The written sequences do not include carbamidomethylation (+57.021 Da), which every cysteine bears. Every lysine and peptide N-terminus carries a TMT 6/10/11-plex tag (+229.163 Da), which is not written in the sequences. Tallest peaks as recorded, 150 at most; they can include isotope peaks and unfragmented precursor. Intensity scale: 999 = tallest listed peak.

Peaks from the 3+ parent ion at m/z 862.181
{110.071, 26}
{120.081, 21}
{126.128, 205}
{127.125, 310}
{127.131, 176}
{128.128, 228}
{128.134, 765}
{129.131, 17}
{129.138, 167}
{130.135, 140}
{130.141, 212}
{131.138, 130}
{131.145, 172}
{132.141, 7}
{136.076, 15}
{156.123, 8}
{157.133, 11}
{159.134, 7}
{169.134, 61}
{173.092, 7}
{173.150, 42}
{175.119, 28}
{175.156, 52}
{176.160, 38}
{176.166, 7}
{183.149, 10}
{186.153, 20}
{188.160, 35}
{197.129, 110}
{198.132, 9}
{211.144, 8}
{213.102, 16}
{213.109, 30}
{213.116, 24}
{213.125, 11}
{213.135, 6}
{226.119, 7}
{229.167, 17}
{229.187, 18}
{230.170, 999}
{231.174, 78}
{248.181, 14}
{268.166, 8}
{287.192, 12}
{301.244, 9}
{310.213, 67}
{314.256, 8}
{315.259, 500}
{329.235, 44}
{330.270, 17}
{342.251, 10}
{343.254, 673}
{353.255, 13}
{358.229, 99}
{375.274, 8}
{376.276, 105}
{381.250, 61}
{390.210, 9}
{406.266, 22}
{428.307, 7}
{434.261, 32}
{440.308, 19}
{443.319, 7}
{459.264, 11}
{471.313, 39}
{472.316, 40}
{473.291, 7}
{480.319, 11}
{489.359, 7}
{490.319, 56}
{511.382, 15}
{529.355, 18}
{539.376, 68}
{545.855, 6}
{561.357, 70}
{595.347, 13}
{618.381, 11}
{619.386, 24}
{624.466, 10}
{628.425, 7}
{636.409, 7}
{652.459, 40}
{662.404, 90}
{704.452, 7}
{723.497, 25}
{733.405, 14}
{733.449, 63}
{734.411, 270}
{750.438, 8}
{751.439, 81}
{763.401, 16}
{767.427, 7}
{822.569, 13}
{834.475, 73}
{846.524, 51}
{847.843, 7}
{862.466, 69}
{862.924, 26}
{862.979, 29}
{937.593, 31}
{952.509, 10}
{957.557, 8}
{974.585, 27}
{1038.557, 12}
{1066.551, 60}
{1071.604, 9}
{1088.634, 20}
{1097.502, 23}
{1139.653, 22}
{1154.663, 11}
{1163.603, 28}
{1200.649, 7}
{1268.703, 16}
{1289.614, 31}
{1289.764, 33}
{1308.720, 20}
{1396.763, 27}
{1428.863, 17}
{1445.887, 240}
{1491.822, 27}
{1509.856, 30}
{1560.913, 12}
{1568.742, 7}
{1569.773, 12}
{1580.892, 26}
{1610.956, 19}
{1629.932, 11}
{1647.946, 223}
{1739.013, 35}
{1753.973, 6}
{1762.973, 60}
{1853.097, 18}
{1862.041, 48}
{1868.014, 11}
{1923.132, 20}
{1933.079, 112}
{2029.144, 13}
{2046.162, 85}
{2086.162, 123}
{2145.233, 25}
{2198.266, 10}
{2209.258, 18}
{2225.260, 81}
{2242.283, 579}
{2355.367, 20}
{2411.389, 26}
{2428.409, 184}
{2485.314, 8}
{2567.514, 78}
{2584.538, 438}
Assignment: IPVIAVDSDKNQLATANK (99%)
Calculated monoisotopic mass: 2583.5204 Da | Explained intensity: 76% | Backbone bonds with an ion: 16 of 17 | Protein match: Peroxisomal bifunctional enzyme (EHHADH, Q08426) | Residues: 321-338 | Observed mass: 2583.521 Da | Stretches of unproven order: L13-A14
Peak assignments: reporter at 126.13 | reporter at 127.13 | reporter at 127.13 | reporter at 128.13 | reporter at 128.13 | reporter at 129.13 | reporter at 129.14 | reporter at 130.14 | reporter at 130.14 | reporter at 131.14 | reporter at 131.15 | reporter isotope at 132.14 | internal-PV-28 at 169.13 | internal-AT at 173.09 | internal-PV at 197.13 | internal-PV isotope at 198.13 | tag ion at 230.17 | tag ion isotope at 231.17 | internal-PVI at 310.21 | a1 at 315.26 | b1 at 343.25 | y1 at 376.28 | internal-PVIA at 381.25 | b2 at 440.31 | y2-17 at 473.29 | internal-PVIAV at 480.32 | y2 at 490.32 | a3 at 511.38 | b3 at 539.38 | y3 at 561.36 | internal-PVIAVD at 595.35 | a4 at 624.47 | b4 at 652.46 | y4 at 662.40 | b5 at 723.50 | b6 at 822.57 | y6 at 846.52 | b7 at 937.59 | y7-17 at 957.56 | y7 at 974.59 | y8-17 at 1071.60 | y8 at 1088.63 | b9 at 1139.65 | y9-17 at 1428.86 | y9 at 1445.89 | y10 at 1560.91 | b11 at 1610.96 | y11-18 at 1629.93 | y11 at 1647.95 | b12 at 1739.01 | y12 at 1762.97 | y13 at 1862.04 | b14 at 1923.13 | y14 at 1933.08 | y15-17 at 2029.14 | y15 at 2046.16 | y16 at 2145.23 | b17 at 2209.26 | y17-17 at 2225.26 | y17 at 2242.28 | precursor at 2584.54

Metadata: The sample analysed here came from Homo sapiens. The sample: material: esophageal biopsy; multiplexed: Barrett's esophagus, paired adjacent normal and non-Barrett's control biopsies. Peptides were generated by digestion with trypsin. These spectra were measured on Q Exactive HF-X. Fragment m/z values are singly charged equivalents where a charge could be assigned, and as recorded otherwise.